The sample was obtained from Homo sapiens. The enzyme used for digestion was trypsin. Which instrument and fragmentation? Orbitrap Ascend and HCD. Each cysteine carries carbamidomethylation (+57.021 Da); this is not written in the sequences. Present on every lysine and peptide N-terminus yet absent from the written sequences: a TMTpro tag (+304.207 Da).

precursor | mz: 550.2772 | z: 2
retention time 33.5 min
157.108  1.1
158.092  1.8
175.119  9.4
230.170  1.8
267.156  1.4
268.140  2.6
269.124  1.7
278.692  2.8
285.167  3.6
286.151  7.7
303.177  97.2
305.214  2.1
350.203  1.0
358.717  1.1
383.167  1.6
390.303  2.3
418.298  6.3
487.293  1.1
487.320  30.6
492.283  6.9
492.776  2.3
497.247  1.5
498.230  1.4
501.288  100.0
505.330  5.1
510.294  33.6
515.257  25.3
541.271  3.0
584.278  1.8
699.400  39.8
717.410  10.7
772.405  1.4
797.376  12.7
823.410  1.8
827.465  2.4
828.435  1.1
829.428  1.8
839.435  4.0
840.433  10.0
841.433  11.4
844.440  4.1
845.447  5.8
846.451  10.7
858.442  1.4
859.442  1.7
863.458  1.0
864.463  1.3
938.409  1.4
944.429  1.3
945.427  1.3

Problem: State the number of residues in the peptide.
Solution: Its length is 7 residues.

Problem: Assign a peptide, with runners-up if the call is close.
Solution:
  LS[Phospho]GEGPR (90%)

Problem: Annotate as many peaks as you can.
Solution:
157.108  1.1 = y1-H2O
158.092  1.8 = y1-NH3
175.119  9.4 = y1
230.170  1.8 = n/a
267.156  1.4 = n/a
268.140  2.6 = n/a
269.124  1.7 = n/a
278.692  2.8 = n/a
285.167  3.6 = n/a
286.151  7.7 = n/a
303.177  97.2 = n/a
305.214  2.1 = whole tag
350.203  1.0 = n/a
358.717  1.1 = n/a
383.167  1.6 = n/a
390.303  2.3 = a1
418.298  6.3 = b1
487.293  1.1 = n/a
487.320  30.6 = b2-H3PO4
492.283  6.9 = n/a
492.776  2.3 = n/a
497.247  1.5 = y5-H2O
498.230  1.4 = y5-NH3
501.288  100.0 = prec-H3PO4++
505.330  5.1 = n/a
510.294  33.6 = n/a
515.257  25.3 = y5
541.271  3.0 = prec-H2O++
584.278  1.8 = y6-H3PO4
699.400  39.8 = n/a
717.410  10.7 = n/a
772.405  1.4 = n/a
797.376  12.7 = n/a
823.410  1.8 = n/a
827.465  2.4 = b6-H3PO4
828.435  1.1 = n/a
829.428  1.8 = n/a
839.435  4.0 = n/a
840.433  10.0 = n/a
841.433  11.4 = n/a
844.440  4.1 = n/a
845.447  5.8 = n/a
846.451  10.7 = n/a
858.442  1.4 = n/a
859.442  1.7 = n/a
863.458  1.0 = n/a
864.463  1.3 = n/a
938.409  1.4 = n/a
944.429  1.3 = n/a
945.427  1.3 = n/a

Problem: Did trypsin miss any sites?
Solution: No, none.

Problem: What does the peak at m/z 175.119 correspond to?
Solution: m/z 175.119 represents y1, namely the last residue (R), charge 1+.

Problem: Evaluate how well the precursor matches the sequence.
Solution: The calculated value is m/z 550.2770, and the resulting error is +0.3 ppm.